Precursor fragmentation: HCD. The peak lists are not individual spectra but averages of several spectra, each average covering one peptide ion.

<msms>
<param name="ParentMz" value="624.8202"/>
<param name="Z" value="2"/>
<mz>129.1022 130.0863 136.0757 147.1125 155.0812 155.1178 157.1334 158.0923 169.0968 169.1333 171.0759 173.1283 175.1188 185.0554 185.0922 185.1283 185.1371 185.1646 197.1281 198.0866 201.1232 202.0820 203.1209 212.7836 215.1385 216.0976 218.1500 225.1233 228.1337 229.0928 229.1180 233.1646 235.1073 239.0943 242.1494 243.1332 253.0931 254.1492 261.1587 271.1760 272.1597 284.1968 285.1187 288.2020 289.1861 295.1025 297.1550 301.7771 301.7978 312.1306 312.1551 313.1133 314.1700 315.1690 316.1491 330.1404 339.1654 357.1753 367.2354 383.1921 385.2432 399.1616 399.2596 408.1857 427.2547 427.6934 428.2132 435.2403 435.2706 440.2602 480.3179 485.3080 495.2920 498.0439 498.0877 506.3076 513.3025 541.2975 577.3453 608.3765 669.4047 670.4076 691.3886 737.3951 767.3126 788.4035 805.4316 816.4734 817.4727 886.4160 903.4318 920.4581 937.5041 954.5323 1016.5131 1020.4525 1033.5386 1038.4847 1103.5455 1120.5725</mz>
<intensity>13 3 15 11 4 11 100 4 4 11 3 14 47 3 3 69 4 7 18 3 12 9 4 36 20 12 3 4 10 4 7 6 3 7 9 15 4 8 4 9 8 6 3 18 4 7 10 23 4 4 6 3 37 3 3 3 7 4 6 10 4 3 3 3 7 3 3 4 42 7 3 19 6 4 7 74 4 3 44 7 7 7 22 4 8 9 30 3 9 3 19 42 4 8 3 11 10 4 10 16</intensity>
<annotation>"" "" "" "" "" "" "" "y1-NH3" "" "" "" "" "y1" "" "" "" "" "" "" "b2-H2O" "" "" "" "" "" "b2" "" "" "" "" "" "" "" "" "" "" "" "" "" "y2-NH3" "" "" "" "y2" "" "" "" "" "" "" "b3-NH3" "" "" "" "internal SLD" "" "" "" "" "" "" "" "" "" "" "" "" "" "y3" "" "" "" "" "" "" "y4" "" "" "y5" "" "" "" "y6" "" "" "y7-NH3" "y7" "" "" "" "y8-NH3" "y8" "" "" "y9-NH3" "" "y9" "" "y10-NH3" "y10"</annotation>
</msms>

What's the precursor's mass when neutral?
1247.626 Da, found by subtracting 1.00728 from the m/z and multiplying the difference by 2.

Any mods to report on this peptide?
No reportable modification.

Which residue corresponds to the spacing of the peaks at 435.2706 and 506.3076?
The difference is 71.0370, which corresponds to alanine (A), residue mass 71.0371.

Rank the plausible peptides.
{"QSLDNNAAFIR": 0.99}

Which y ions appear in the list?
y1, y2, y3, y4, y5, y6, y7, y8, y9 and y10.